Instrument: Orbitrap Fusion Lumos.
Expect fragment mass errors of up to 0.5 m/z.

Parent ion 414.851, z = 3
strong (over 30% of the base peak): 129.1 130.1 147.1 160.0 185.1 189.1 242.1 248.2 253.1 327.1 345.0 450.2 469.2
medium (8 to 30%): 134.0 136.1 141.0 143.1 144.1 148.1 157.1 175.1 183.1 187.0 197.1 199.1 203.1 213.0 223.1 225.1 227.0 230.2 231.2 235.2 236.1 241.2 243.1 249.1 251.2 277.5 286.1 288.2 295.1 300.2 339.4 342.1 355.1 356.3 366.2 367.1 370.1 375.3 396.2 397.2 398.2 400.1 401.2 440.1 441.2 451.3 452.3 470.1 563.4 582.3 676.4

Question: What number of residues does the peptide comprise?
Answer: It contains 10 residues.

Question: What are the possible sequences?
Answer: S(ph)FDHLISDTK, 99%

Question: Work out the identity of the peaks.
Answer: 129.1 = y1-H2O, 147.1 = y1, 248.2 = y2, 397.2 = b6 2+, 450.2 = y4, 451.3 = y4 iso1, 469.2 = b4-H3PO4, 470.1 = b4-H3PO4 iso1, 563.4 = y5, 676.4 = y6

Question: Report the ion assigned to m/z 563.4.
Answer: It is y5 at m/z 563.4: the last 5 residues (ISDTK), charge 1+.